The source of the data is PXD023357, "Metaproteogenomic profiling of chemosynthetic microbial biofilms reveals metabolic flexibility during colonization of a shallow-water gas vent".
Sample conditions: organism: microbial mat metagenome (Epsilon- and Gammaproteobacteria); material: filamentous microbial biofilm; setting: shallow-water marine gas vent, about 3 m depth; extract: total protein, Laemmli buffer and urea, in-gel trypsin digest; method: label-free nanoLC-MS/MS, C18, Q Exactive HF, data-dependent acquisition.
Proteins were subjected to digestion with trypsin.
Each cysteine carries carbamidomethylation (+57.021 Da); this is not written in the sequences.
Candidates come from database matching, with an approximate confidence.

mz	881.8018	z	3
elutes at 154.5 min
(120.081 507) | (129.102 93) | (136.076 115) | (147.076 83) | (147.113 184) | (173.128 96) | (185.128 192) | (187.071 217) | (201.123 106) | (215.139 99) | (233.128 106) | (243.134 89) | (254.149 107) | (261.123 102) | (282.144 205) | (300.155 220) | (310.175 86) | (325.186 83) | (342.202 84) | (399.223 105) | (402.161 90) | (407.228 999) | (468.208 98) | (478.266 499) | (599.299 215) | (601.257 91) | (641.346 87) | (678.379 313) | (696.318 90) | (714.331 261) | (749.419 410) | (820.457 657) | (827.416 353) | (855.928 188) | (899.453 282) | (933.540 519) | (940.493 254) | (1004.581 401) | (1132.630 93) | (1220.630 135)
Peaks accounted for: 129.10 is y1-H2O+; 136.08 is immonium Y; 147.08 is y2-NH3++; 147.11 is y1+; 173.13 is int SI-CO; 185.13 is int AL; 187.07 is b2+; 201.12 is int SI; 215.14 is int IE-CO; 233.13 is int PY-CO; 243.13 is int IE; 261.12 is int PY; 282.14 is b3-H2O+; 300.16 is b3+; 310.18 is y2+; 342.20 is int IDL; 399.22 is int GIDL; 402.16 is int ANTD; 407.23 is y3+; 468.21 is b5-H2O+; 478.27 is y4+; 599.30 is b6+; 678.38 is y6+; 696.32 is b7-H2O+; 714.33 is b7+; 749.42 is y7+; 820.46 is y8+; 827.42 is b8+; 933.54 is y9+; 940.49 is b9+; 1004.58 is y10+; 1132.63 is y11+
Leading candidate: EGIEGIDLIVANTDAQALAASIAPYK
P(correct): 99%
Could also be: nothing close
Modified residues: none | Elemental formula: C117H191N29O40 | Monoisotopic mass: 2642.3803 Da | Precursor error: +1.2 ppm | Explained intensity: 83% | Bonds covered: 16 of 25 | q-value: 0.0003 | Measured neutral mass: 2642.384 Da | Residues whose order the peaks leave open: E1-G2, E4-I6, V10-A15, S21-I22